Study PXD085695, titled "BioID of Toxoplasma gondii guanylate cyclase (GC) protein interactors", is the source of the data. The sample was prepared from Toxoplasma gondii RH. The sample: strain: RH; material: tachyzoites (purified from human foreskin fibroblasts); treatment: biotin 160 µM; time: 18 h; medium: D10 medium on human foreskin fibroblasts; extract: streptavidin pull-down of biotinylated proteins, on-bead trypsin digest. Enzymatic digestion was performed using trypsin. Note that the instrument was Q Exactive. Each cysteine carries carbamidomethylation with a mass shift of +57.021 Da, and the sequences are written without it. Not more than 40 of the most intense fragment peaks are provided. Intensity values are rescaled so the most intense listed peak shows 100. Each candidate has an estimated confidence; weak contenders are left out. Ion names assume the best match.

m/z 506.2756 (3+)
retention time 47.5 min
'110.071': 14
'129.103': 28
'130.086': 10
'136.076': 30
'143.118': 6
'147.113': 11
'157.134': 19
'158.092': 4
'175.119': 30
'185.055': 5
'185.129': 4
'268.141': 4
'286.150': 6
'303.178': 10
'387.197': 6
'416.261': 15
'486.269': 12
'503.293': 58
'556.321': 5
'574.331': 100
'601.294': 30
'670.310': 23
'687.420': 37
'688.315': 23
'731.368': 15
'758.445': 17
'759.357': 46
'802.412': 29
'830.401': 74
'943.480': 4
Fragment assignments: 175.119 -> y1 +R | 303.178 -> y2 +Q | 416.261 -> y3 +L | 503.293 -> y4 +S | 574.331 -> y5 +A | 687.420 -> y6 +L | 758.445 -> y7 +A | 387.197 -> b3 +RTE | 486.269 -> b4 +V | 601.294 -> b5 +D | 688.315 -> b6 +S | 759.357 -> b7 +A | 830.401 -> b8 +A | 943.480 -> b9 +L | 158.092 -> y1-17 | 286.150 -> y2-17 | 556.321 -> y5-18 | 670.310 -> b6-18 | 731.368 -> a7 | 157.134 -> int(AL-28) | 185.129 -> int(AL)
Candidates, best first:
- RTEVDSAALASLQR	99%
Modifications: none; Molecular formula: C62H109N21O23; Calculated mass: 1515.8005 Da; Error: +2.9 ppm; Protein match: Acetyl-coA carboxylase (BN1205_071180, V4YZX5); Protein's organism: Toxoplasma gondii; Precursor neutral mass: 1515.805 Da; Residues the ladder does not order: R1-E3